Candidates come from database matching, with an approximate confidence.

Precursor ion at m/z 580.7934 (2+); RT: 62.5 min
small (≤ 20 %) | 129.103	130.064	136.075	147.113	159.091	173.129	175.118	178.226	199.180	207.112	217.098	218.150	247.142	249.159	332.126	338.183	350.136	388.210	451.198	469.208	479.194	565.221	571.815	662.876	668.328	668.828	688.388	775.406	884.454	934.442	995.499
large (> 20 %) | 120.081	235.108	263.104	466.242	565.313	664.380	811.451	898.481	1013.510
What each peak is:
- F immonium, 120.081
- Y immonium, 136.075
- y1+, 175.118
- a2+, 235.108
- b2+, 263.104
- b3-H2O+, 332.126
- y2+, 338.183
- b3+, 350.136
- y3+, 466.242
- b4-H2O+, 479.194
- y4+, 565.313
- y5+, 664.380
- y6+, 811.451
- y7+, 898.481
- y8-H2O+, 995.499
- y8+, 1013.510
Candidate: FDSFVVQYR
ID confidence: 0.99
Formula: C55H77N13O15 | Calculated mass: 1159.5662 Da | Matched intensity: 73% | Backbone bonds with an ion: 8 of 8 | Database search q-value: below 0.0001 | Measured neutral mass: 1159.572 Da | Order not fixed by the main ion series: none

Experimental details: Protease used: trypsin. Instrument: Orbitrap Fusion Lumos, HCD.